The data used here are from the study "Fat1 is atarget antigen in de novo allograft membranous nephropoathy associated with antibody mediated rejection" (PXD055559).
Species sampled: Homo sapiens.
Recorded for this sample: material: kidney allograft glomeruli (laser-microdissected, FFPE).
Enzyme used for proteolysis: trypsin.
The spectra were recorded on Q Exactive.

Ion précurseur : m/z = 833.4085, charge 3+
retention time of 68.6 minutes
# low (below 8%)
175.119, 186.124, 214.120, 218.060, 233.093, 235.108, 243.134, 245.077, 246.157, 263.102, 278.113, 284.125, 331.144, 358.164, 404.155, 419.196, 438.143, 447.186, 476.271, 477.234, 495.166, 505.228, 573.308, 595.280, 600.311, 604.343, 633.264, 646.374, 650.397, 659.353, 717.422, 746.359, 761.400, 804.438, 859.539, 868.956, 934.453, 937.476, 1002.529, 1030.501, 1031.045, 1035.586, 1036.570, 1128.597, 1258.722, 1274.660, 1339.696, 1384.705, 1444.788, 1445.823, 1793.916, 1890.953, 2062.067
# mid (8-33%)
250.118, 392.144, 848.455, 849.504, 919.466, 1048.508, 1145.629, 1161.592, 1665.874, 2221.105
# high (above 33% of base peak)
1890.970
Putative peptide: NYC[Carbamidomethyl]GLPGEYWLGNDK[Methyl]ISQLTR, probability 0.90
Bond coverage: 14 of 20
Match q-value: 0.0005
Source protein: Fibrinogen beta chain (FGB, P02675)
Precursor neutral mass: 2497.204 Da
Order not fixed by the main ion series: N1-Y2, G12-D14, S17-T20
Assignments: 1890.970 y16, 1145.629 y10, 250.118 a2, 2221.105 y19, 1258.722 y11, 175.119 y1, 1793.916 y15, 278.113 b2, 218.060 int(C[Carbamidomethyl]G), 937.476 y16-NH3(2+), 438.143 b3, 859.539 y7, 284.125 int(PGE), 1444.788 y12, 804.438 y13(2+), 447.186 int(PGEY), 1002.529 y17(2+), 604.343 y5, 186.124 y3-H2O(2+), 495.166 b4, 331.144 int(C[Carbamidomethyl]GL), 1128.597 y10-NH3, 1031.045 y18(2+), 717.422 y6, 633.264 int(PGEYW), 868.956 y14(2+)